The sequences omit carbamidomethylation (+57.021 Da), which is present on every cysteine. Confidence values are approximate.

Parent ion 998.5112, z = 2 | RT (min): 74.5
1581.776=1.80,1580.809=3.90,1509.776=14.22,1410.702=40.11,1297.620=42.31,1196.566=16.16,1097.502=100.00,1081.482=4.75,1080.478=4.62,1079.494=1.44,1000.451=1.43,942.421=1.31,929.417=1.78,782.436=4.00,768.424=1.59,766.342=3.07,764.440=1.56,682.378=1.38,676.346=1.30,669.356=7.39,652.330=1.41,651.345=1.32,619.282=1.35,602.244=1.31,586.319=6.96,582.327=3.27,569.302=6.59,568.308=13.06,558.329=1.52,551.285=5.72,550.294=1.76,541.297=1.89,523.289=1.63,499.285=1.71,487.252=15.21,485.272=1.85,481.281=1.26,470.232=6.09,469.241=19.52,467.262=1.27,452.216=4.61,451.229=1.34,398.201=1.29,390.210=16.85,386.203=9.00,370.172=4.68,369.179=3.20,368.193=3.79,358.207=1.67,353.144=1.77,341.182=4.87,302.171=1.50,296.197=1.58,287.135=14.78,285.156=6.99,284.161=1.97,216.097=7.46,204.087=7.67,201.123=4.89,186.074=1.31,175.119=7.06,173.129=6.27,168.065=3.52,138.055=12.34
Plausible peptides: {"TVTNAVITVPAYFNDSQR": "99%"}
Mods: none; Error: +0.8 ppm; Cleavages seen: 14 of 17; From protein: Heat shock protein 70 (DPMN_076441, A0A9D3YM93); Measured neutral mass: 1995.008 Da; Stretches of unproven order: T1-V2, N14-D15, S16-Q17
What each peak is: y9+ 1097.502, y11+ 1297.620, y12+ 1410.702, b5-H2O+ 469.241, y3+ 390.210, y10+ 1196.566, b5+ 487.252, internal-TNA 287.135, y13+ 1509.776, b6-H2O+ 568.308, internal-VTNA 386.203, internal-TN 216.097, y1+ 175.119, internal-NAV 285.156, b6+ 586.319, a2+ 173.129, b2+ 201.123, y9-NH3+ iso1 1081.482, y9-NH3+ 1080.478, b8-H2O+ 782.436, y14+ 1580.809, y6+ 766.342, b3-H2O+ 284.161, y7+ 929.417, a6+ 558.329, b3+ 302.171, y9-H2O+ 1079.494, y8+ 1000.451, b7-NH3+ 682.378, y5+ 619.282, b4-H2O+ 398.201

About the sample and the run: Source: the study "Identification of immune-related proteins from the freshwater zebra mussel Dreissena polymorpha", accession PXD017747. Organism(s): Dreissena polymorpha. Protease: trypsin. MS used: Q Exactive HF.